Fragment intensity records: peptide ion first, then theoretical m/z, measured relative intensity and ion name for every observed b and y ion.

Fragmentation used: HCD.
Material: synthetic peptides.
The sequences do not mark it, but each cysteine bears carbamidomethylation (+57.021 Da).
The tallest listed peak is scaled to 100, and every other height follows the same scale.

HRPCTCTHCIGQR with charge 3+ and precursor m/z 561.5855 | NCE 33
175.119|23(y1) 294.167|30(b2)
360.199|23(y3) 385.690|38(y6^2)
436.214|10(y7^2) 457.192|16(b7^2)
473.283|43(y4) 525.721|26(b8^2)
605.737|20(b9^2) 633.314|100(y5)
695.295|43(y11^2) 770.373|38(y6)
773.345|7(y12^2) 871.420|15(y7)
913.377|18(b7) 1050.436|7(b8)

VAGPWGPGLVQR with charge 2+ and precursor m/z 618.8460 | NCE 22
171.113|4(b2) 175.119|3(y1)
228.134|3(b3) 303.178|5(y2)
402.246|5(y3) 456.756|2(y8^2)
505.283|43(y9^2) 511.266|8(b5)
533.793|100(y10^2) 568.288|15(b6)
569.312|17(y11^2) 669.404|26(y6)
726.426|19(y7) 835.446|2(b9)
912.505|3(y8) 934.515|2(b10)
1009.558|2(y9) 1062.573|1(b11)
1066.579|4(y10)

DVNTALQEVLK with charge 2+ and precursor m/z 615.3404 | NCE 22
147.113|25(y1) 215.103|53(b2)
260.197|24(y2) 329.146|46(b3)
359.265|9(y3) 430.193|42(b4)
451.271|3(y8^2) 488.308|22(y4)
501.230|34(b5) 508.293|93(y9^2)
557.827|5(y10^2) 614.314|19(b6)
616.366|47(y5) 729.451|100(y6)
742.373|8(b7) 800.488|97(y7)
871.416|4(b8) 901.535|55(y8)
970.484|13(b9) 1015.578|85(y9)
1083.568|11(b10)

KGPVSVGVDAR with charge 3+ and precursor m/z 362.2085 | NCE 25
175.119|7(y1) 230.629|4(y4^2)
246.156|54(y2) 259.140|2(y5^2)
308.674|3(y6^2) 313.187|2(b7^2)
352.190|2(y7^2) 361.183|63(y3)
382.245|11(b4) 460.251|14(y4)
469.277|48(b5) 517.273|100(y5)
568.345|7(b6) 616.341|7(y6)
625.367|20(b7) 703.373|2(y7)

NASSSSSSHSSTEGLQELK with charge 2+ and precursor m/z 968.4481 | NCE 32
147.113|56(y1) 186.087|59(b2)
260.197|81(y2) 389.239|19(y3)
517.298|27(y4) 614.812|19(y11^2)
687.404|48(y6) 788.876|26(y15^2)
816.446|21(y7) 832.392|30(y16^2)
845.338|20(b9) 875.908|100(y17^2)
1004.526|30(y9) 1091.558|91(y10)
1228.617|68(y11) 1306.514|20(b14)
1315.649|30(y12) 1402.681|25(y13)
1419.598|24(b15)

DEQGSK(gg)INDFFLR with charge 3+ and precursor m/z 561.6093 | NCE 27
175.119|15(y1) 218.139|1(y3^2)
245.077|62(b2) 288.203|19(y2)
291.674|6(y4^2) 373.135|16(b3)
380.167|3(b6^2) 406.208|5(y6^2)
430.157|7(b4) 435.271|65(y3)
462.751|3(y7^2) 493.731|2(b8^2)
517.189|6(b5) 551.244|3(b9^2)
582.340|58(y4) 583.819|17(y8^2)
627.336|17(y9^2) 655.846|52(y10^2)
697.367|61(y5) 719.875|22(y11^2)
759.327|15(b6) 784.397|1(y12^2)
811.410|100(y6) 872.411|9(b7)
924.494|30(y7) 986.454|1(b8)
1101.481|4(b9)

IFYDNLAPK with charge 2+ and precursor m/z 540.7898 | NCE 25
147.113|2(y1) 244.166|27(y2)
261.160|66(b2) 315.203|8(y3)
410.714|5(y7^2) 424.223|2(b3)
428.287|1(y4) 484.248|10(y8^2)
542.330|5(y5) 657.357|14(y6)
820.420|100(y7) 837.414|1(b7)
967.488|28(y8)